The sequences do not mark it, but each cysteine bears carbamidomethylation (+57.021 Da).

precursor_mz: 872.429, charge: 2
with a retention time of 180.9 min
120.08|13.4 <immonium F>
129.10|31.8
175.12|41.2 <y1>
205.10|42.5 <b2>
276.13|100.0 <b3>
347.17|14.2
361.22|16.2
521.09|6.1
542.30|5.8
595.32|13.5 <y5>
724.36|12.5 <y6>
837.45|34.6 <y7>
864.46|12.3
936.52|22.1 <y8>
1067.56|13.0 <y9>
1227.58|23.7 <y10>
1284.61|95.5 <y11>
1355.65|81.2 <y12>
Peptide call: FGAIAGCMVIEGTVYR
Posterior probability: 0.99
Modifications: only the fixed ones
Elemental formula: C77H122N20O22S2
Theoretical neutral mass: 1742.8484 Da
Matched intensity: 85%
Cleavages seen: 11 of 15
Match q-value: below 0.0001
Protein's organism: Pseudomonas putida
Neutral mass: 1742.843 Da
Order taken from the database: F1-G2, G12-Y15

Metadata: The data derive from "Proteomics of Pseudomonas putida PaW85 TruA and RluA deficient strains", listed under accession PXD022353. Sampled organism(s): Pseudomonas putida KT2440. The proteins underwent trypsin digestion. Run on LTQ Orbitrap XL.